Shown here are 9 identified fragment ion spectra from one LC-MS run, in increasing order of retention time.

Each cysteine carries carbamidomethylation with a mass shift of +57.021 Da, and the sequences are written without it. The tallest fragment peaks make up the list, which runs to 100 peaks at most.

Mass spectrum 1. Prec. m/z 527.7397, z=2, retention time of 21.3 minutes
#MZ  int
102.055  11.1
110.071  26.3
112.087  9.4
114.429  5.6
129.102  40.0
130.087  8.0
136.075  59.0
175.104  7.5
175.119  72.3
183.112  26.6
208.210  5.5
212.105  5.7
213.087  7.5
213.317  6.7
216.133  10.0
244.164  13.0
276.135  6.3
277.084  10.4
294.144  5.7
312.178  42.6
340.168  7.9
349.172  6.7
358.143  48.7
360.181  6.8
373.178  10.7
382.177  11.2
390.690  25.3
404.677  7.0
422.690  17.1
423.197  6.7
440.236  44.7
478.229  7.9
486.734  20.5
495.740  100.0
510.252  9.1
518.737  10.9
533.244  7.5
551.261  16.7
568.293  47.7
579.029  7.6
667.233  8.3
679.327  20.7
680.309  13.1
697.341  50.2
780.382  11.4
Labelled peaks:
| m/z | ion |
|---|---|
| 175.12 | y1+ |
| 312.18 | y2+ |
| 440.24 | y3+ |
| 568.29 | y4+ |
| 697.34 | y5+ |
| 349.17 | y5++ |
| 422.69 | y6++ |
| 358.14 | b3+ |
| 276.14 | y4-NH3++ |
| 679.33 | y5-H2O+ |
| 680.31 | y5-NH3+ |
| 340.17 | y5-H2O++ |
| 390.69 | y6-CH4SO++ |
| 294.14 | b3-CH4SO+ |
| 183.11 | a2+ |
| 495.74 | p-CH4SO++ |
| 518.74 | p-H2O++ |
| 277.08 | int M(ox)E |
| 102.06 | E immonium |
| 110.07 | H immonium |
| 112.09 | R-NH3 immonium |
Possible sequences:
- (pyro)-QVM(ox)EQQHR, confident

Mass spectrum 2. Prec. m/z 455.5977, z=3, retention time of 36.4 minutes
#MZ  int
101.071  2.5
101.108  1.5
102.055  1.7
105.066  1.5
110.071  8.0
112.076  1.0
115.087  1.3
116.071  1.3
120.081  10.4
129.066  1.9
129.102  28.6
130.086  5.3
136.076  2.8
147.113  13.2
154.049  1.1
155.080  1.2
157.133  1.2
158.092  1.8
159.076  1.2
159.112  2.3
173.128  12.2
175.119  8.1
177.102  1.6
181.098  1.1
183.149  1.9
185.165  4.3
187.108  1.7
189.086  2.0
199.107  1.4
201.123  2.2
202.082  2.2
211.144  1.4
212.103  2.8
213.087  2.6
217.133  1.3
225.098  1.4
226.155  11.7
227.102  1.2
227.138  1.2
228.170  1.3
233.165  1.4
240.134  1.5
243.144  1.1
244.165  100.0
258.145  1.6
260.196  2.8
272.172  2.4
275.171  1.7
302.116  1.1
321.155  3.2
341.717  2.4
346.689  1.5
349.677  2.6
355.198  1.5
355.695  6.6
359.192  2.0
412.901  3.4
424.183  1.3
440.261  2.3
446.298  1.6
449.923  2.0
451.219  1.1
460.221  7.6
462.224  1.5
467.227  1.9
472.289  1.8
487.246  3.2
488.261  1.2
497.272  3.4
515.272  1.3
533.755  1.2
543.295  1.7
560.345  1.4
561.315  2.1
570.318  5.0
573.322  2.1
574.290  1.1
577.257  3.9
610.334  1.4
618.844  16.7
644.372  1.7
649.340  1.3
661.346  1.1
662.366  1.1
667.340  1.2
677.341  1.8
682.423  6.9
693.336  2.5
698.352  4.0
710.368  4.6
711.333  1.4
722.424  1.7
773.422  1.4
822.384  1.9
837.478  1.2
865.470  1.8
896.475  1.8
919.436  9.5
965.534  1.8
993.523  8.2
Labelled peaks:
| m/z | ion |
|---|---|
| 147.11 | y1+ |
| 244.17 | y2+ |
| 722.42 | y7+ |
| 570.32 | y10++ |
| 618.84 | y11++ |
| 412.90 | y11+++ |
| 226.16 | b2+ |
| 837.48 | b7+ |
| 561.32 | b10++ |
| 129.10 | y1-H2O+ |
| 130.09 | y1-NH3+ |
| 227.14 | y2-NH3+ |
| 355.20 | y3-NH3+ |
| 610.33 | y11-NH3++ |
| 101.11 | a1+ |
| 449.92 | p-NH3+++ |
| 155.08 | int PG |
| 515.27 | int PFNR |
| 101.07 | Q immonium |
| 120.08 | F immonium |
Possible sequences:
- KPFNRPPGVQPK, confident

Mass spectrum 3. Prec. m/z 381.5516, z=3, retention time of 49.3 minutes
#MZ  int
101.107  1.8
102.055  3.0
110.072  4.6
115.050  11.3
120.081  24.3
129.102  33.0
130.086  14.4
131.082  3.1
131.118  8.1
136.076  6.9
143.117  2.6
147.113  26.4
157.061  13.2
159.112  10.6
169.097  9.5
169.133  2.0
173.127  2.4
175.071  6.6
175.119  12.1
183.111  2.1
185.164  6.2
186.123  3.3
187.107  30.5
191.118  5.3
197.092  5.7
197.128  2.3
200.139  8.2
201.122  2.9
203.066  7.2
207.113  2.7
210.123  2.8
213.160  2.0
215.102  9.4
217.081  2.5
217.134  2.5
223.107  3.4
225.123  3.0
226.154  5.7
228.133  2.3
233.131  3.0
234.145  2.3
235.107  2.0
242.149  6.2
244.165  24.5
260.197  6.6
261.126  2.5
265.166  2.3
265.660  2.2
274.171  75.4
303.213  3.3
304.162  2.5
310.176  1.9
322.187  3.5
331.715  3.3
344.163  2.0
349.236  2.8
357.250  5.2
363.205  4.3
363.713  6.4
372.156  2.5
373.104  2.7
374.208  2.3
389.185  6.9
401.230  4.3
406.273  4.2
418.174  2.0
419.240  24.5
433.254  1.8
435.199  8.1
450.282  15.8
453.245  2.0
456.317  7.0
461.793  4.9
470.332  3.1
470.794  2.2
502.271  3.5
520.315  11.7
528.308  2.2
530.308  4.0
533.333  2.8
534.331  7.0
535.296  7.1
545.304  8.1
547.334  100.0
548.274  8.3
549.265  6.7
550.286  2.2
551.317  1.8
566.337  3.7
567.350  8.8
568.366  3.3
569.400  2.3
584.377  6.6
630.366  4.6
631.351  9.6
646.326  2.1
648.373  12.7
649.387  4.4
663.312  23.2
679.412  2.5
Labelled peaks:
| m/z | ion |
|---|---|
| 147.11 | y1+ |
| 244.17 | y2+ |
| 357.25 | y3+ |
| 470.33 | y4+ |
| 569.40 | y5+ |
| 406.27 | y8++ |
| 470.79 | y9++ |
| 528.31 | y10++ |
| 203.07 | b2+ |
| 129.10 | y1-H2O+ |
| 130.09 | y1-NH3+ |
| 226.15 | y2-H2O+ |
| 461.79 | y9-H2O++ |
| 175.07 | a2+ |
| 101.11 | K immonium |
| 102.06 | E immonium |
Possible sequences:
- SDEGGKVLLPK, fairly confident

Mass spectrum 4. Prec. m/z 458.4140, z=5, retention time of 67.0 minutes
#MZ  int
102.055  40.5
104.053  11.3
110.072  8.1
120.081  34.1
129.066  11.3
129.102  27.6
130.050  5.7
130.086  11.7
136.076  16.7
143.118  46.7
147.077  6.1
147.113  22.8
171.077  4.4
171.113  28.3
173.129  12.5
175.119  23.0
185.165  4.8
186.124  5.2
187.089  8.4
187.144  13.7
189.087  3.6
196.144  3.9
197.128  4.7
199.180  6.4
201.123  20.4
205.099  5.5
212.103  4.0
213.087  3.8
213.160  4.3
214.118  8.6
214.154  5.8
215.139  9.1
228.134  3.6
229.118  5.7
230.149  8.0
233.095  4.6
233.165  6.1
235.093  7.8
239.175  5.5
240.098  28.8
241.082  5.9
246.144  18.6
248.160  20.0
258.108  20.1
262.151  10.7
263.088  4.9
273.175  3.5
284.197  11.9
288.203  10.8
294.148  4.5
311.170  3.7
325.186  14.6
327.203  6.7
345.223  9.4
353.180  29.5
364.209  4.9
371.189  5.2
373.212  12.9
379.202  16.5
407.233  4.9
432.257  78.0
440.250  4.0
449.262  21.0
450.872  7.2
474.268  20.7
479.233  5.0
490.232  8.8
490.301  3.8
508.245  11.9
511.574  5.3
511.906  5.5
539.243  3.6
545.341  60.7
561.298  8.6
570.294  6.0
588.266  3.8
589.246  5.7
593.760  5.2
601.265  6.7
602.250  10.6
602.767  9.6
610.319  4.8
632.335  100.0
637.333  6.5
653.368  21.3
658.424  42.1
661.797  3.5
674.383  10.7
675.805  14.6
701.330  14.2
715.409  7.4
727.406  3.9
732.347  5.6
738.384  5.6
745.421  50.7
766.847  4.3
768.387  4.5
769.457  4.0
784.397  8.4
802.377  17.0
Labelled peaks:
| m/z | ion |
|---|---|
| 147.11 | y1+ |
| 248.16 | y2+ |
| 379.20 | y3+ |
| 508.25 | y4+ |
| 589.25 | b5+ |
| 675.81 | b11++ |
| 450.87 | b11+++ |
| 732.35 | b12++ |
| 129.10 | y1-H2O+ |
| 130.09 | y1-NH3+ |
| 230.15 | y2-H2O+ |
| 490.23 | y4-H2O+ |
| 593.76 | b10-NH3++ |
| 766.85 | b13-H2O++ |
| 102.06 | E immonium |
| 104.05 | M immonium |
| 110.07 | H immonium |
| 120.08 | F immonium |
| 136.08 | Y immonium |
Possible sequences:
- KSEEDGKEYHFISTEEMTK, fairly confident

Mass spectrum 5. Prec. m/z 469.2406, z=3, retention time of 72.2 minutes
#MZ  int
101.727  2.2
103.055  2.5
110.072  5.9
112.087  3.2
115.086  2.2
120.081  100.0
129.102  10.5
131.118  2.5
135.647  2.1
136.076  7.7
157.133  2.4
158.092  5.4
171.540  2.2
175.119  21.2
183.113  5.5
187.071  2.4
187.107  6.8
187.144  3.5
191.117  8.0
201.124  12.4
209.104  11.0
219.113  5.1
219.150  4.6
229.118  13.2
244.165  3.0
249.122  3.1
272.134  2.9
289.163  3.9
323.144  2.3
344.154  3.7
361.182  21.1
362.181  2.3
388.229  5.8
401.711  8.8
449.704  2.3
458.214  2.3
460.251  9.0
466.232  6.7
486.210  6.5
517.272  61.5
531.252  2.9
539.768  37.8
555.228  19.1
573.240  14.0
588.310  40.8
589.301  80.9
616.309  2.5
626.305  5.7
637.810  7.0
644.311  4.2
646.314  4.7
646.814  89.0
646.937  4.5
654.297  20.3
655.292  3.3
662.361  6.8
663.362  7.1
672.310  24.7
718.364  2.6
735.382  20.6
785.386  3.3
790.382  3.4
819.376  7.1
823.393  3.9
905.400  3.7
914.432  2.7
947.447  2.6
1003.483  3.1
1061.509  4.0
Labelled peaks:
| m/z | ion |
|---|---|
| 175.12 | y1+ |
| 289.16 | y3+ |
| 388.23 | y4+ |
| 517.27 | y5+ |
| 646.31 | y6+ |
| 401.71 | y7++ |
| 466.23 | y8++ |
| 539.77 | y9++ |
| 589.30 | y10++ |
| 646.81 | y11++ |
| 229.12 | b2+ |
| 158.09 | y1-NH3+ |
| 272.13 | y3-NH3+ |
| 785.39 | y7-NH3+ |
| 914.43 | y8-NH3+ |
| 1061.51 | y9-NH3+ |
| 531.25 | y9-NH3++ |
| 637.81 | y11-H2O++ |
| 201.12 | a2+ |
| 112.09 | R-NH3 immonium |
| 120.08 | F immonium |
Possible sequences:
- IDVFEREEVGGR, confident

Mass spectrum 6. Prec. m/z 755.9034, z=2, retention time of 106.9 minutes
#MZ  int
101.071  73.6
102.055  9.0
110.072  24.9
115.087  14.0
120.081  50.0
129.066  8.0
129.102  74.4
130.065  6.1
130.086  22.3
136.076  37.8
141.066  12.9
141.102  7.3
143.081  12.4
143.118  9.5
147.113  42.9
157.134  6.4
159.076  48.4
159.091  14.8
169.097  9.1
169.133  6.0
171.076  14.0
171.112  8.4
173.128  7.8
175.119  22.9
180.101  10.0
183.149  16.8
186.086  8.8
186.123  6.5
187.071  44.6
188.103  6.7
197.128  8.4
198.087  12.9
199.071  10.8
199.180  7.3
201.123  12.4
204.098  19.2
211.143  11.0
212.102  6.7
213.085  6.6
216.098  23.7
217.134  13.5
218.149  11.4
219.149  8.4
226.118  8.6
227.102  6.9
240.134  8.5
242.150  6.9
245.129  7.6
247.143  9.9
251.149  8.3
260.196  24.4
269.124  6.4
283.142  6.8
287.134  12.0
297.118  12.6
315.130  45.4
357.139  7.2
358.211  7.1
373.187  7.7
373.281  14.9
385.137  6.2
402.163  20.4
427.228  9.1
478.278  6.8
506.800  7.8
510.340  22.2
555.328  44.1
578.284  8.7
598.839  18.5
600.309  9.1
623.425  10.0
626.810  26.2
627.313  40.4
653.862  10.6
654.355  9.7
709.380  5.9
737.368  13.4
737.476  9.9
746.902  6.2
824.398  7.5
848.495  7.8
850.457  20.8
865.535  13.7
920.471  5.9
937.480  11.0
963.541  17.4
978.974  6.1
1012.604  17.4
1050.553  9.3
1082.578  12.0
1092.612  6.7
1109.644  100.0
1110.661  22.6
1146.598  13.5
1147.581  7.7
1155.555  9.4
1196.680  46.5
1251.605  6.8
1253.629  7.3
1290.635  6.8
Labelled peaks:
| m/z | ion |
|---|---|
| 147.11 | y1+ |
| 260.20 | y2+ |
| 373.28 | y3+ |
| 510.34 | y4+ |
| 623.43 | y5+ |
| 737.48 | y6+ |
| 865.54 | y7+ |
| 1012.60 | y8+ |
| 506.80 | y8++ |
| 1109.64 | y9+ |
| 555.33 | y9++ |
| 1196.68 | y10+ |
| 598.84 | y10++ |
| 187.07 | b2+ |
| 315.13 | b3+ |
| 402.16 | b4+ |
| 1251.61 | b11+ |
| 129.10 | y1-H2O+ |
| 130.09 | y1-NH3+ |
| 848.50 | y7-NH3+ |
| 1092.61 | y9-NH3+ |
| 653.86 | y11-H2O++ |
| 654.36 | y11-NH3++ |
| 297.12 | b3-H2O+ |
| 385.14 | b4-NH3+ |
| 159.08 | a2+ |
| 287.13 | a3+ |
| 746.90 | p-H2O++ |
| 188.10 | int QS-CO |
| 198.09 | int QS-H2O |
| 216.10 | int QS |
| 217.13 | int PF-CO |
| 245.13 | int PF |
| 251.15 | int LH |
| 373.19 | int PFQ |
| 478.28 | int NLHL |
| 737.37 | int PFQNLH |
| 101.07 | Q immonium |
| 110.07 | H immonium |
| 120.08 | F immonium |
Possible sequences:
- DAQSPFQNLHLLK, confident

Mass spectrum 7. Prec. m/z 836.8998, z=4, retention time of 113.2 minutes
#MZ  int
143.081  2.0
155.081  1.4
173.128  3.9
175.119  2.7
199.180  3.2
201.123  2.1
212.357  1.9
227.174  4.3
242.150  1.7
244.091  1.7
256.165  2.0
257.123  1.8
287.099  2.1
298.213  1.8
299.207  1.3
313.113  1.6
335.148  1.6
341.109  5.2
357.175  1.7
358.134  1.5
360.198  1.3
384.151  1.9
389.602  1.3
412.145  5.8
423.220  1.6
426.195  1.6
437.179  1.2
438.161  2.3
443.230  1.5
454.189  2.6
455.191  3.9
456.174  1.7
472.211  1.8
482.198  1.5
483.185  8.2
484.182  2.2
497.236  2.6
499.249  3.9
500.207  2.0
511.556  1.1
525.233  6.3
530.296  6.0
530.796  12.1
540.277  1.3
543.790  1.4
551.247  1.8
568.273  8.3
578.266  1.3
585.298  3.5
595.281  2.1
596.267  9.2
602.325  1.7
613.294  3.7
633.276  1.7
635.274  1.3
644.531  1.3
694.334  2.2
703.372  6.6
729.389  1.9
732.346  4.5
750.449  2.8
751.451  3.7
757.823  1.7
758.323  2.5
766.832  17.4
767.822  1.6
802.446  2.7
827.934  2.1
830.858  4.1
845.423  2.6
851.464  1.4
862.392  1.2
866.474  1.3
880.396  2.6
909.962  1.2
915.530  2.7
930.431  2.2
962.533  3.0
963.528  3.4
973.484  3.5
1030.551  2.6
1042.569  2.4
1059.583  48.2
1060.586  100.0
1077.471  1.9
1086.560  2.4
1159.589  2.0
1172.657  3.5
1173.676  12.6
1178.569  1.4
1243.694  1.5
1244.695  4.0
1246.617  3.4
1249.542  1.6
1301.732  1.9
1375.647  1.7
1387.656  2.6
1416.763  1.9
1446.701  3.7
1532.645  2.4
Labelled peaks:
| m/z | ion |
|---|---|
| 175.12 | y1+ |
| 335.15 | y2+ |
| 472.21 | y3+ |
| 635.27 | y4+ |
| 862.39 | y7+ |
| 1077.47 | y9+ |
| 1249.54 | y11+ |
| 1532.65 | y14+ |
| 766.83 | y14++ |
| 511.56 | y14+++ |
| 830.86 | y16++ |
| 880.40 | y17++ |
| 633.28 | b5+ |
| 732.35 | b6+ |
| 845.42 | b7+ |
| 423.22 | b7++ |
| 973.48 | b8+ |
| 1086.56 | b9+ |
| 543.79 | b9++ |
| 1387.66 | b12+ |
| 694.33 | b12++ |
| 455.19 | y3-NH3+ |
| 757.82 | y14-H2O++ |
| 758.32 | y14-NH3++ |
Possible sequences:
- HFGYQVLQIEDGVVVGAPGEGDNTGGLYHCR, confident

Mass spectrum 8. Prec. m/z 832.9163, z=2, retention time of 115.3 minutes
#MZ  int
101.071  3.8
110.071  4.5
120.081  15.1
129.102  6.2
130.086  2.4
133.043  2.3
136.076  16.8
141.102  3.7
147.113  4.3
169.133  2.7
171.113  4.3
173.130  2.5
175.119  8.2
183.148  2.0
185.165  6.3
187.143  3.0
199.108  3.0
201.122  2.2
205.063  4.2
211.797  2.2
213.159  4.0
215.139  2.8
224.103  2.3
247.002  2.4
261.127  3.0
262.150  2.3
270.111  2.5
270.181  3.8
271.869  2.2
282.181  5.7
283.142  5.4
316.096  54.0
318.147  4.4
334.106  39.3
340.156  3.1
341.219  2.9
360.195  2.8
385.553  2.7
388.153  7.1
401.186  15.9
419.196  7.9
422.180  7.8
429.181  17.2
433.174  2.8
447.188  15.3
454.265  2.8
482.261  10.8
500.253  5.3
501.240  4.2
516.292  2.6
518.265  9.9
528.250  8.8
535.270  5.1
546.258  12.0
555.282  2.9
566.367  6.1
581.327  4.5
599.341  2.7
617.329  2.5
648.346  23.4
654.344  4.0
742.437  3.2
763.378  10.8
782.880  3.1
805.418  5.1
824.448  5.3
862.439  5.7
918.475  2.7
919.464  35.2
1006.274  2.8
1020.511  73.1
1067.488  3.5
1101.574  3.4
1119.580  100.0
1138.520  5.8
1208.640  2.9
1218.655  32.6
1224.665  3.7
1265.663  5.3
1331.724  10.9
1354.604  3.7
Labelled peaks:
| m/z | ion |
|---|---|
| 175.12 | y1+ |
| 262.15 | y2+ |
| 422.18 | y3+ |
| 535.27 | y4+ |
| 648.35 | y5+ |
| 763.38 | y6+ |
| 862.44 | y7+ |
| 919.46 | y8+ |
| 1020.51 | y9+ |
| 1119.58 | y10+ |
| 1218.66 | y11+ |
| 1331.72 | y12+ |
| 334.11 | b3+ |
| 447.19 | b4+ |
| 546.26 | b5+ |
| 1101.57 | y10-H2O+ |
| 316.10 | b3-H2O+ |
| 429.18 | b4-H2O+ |
| 482.26 | b5-CH4SO+ |
| 528.25 | b5-H2O+ |
| 581.33 | b6-CH4SO+ |
| 419.20 | a4+ |
| 518.27 | a5+ |
| 185.17 | int LV-CO |
| 201.12 | int VT |
| 205.06 | int GM(ox) |
| 213.16 | int LV |
| 261.13 | int M(ox)L |
| 318.15 | int GM(ox)L |
| 360.20 | int M(ox)LV |
| 133.04 | C(cam) immonium |
Possible sequences:
- EGM(ox)LVVTGVDLLCSR, fairly confident

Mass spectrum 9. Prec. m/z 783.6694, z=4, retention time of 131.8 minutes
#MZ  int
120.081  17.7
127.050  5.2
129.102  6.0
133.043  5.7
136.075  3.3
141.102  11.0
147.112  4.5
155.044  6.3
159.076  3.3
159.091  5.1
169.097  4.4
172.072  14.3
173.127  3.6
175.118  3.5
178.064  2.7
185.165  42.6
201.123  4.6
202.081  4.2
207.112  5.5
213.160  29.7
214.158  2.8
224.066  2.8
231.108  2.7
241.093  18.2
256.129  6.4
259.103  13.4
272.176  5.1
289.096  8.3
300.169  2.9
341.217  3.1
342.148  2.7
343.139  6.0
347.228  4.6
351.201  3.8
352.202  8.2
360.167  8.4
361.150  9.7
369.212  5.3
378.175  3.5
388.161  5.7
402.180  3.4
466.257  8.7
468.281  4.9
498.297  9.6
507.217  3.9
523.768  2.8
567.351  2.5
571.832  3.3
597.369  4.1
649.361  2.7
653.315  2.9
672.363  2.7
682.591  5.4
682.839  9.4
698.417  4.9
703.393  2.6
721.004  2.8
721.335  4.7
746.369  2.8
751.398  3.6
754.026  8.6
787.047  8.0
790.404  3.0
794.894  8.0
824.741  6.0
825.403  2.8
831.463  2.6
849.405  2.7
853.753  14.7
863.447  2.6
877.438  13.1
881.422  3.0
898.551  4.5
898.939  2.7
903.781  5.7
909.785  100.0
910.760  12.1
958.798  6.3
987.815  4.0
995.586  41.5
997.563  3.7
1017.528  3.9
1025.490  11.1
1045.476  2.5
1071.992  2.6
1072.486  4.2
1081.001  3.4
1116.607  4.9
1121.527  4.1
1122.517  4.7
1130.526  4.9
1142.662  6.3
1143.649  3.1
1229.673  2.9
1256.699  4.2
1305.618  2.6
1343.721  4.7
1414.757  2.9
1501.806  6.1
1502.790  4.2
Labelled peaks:
| m/z | ion |
|---|---|
| 147.11 | y1+ |
| 347.23 | y3+ |
| 597.37 | y5+ |
| 698.42 | y6+ |
| 898.55 | y8+ |
| 995.59 | y9+ |
| 498.30 | y9++ |
| 1142.66 | y10+ |
| 571.83 | y10++ |
| 1256.70 | y11+ |
| 1343.72 | y12+ |
| 672.36 | y12++ |
| 1414.76 | y13+ |
| 1501.81 | y14+ |
| 751.40 | y14++ |
| 213.16 | b2+ |
| 1116.61 | b10+ |
| 1229.67 | b11+ |
| 129.10 | y1-H2O+ |
| 863.45 | y16-NH3++ |
| 185.17 | a2+ |
| 388.16 | int NLC |
| 402.18 | int LCQ |
| 649.36 | int PSLTHL |
| 120.08 | F immonium |
| 133.04 | C(cam) immonium |
Possible sequences:
- LVLSANKFENLCQISASNFPSLTHLSIK, confident

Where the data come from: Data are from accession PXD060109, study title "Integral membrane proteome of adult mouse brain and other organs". Organism(s): Mus musculus. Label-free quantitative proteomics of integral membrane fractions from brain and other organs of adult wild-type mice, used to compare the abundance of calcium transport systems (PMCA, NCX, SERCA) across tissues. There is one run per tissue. Conditions of this sample: genotype: wild type; material: spleen; extract: integral membrane fraction (carbonate-extracted); time: adult. Proteolysis was carried out with trypsin.